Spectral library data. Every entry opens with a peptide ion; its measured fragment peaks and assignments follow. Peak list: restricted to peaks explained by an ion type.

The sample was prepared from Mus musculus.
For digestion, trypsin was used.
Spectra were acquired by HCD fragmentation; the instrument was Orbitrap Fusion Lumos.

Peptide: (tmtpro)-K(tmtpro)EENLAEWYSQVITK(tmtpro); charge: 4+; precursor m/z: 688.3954
101.071 4 immonium Q
136.076 24 immonium Y
159.092 29 immonium W
216.098 9 internal SQ
251.103 2 internal YS
305.214 4 cleaved tag
322.156 3 internal WY-CO
350.151 3 internal WY
451.320 31 y1
552.368 52 y2
555.327 9 b4++
611.869 19 b5++
647.387 24 b6++
665.453 36 y3
711.909 87 b7++
712.410 100 b7++ isotope
764.519 8 y4
804.948 30 b8++
805.450 34 b8++ isotope
886.479 6 b9++
886.981 12 b9++ isotope
920.991 6 b10-H2O++
921.491 11 b10-NH3++
930.000 4 b10++
930.499 6 b10++ isotope
985.521 4 b11-NH3++
Confidence: 0.99

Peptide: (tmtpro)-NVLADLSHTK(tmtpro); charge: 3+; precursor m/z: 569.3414
110.071 84 immonium H
197.104 6 internal SH-CO
201.123 10 internal LS
225.098 15 internal SH
300.155 7 internal LAD
305.215 30 cleaved tag
336.212 34 y3-H2O++
345.217 33 y3++
379.728 16 y4-H2O++
388.733 14 y4++
419.258 20 b1
436.269 8 y5-H2O++
445.274 8 y5++
451.320 65 y1
490.334 7 a2
518.327 66 b2
552.368 100 y2
563.336 23 precursor-H2O+++
628.354 7 b9++
631.410 32 b3
671.419 7 y3-H2O
689.425 31 y3
702.448 20 b4
758.448 7 y4-H2O
776.452 53 y4
817.475 97 b5
930.555 23 b6
999.579 17 b7-H2O
1017.596 25 b7
Confidence: 0.99

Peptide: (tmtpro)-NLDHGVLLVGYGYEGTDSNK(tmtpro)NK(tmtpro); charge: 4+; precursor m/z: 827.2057
110.071 10 immonium H
136.076 6 immonium Y
270.181 3 internal GVL
305.215 7 cleaved tag
383.712 3 b4-H2O++
392.717 31 b4++
412.224 6 b5-H2O++
421.228 100 b5++
451.322 7 y1
461.757 3 b6-H2O++
470.763 81 b6++
518.299 3 b7-H2O++
527.305 78 b7++
532.341 3 b2
565.366 5 y2
583.847 22 b8++
599.875 11 y5++
633.381 3 b9++
647.369 23 b3
657.389 3 y6++
661.892 3 b10++
707.911 4 y7++
736.423 11 y8++
784.431 5 b4
792.435 3 y9-NH3++
800.943 4 y9++
841.449 3 b5
882.472 4 y10++
902.471 3 y11-NH3++
910.987 14 y11++
940.515 5 b6
992.514 7 y12++
1012.519 3 y13-NH3++
1021.025 15 y13++
1070.561 10 y14++
1127.102 3 y15++
1198.743 3 y5
Confidence: 0.99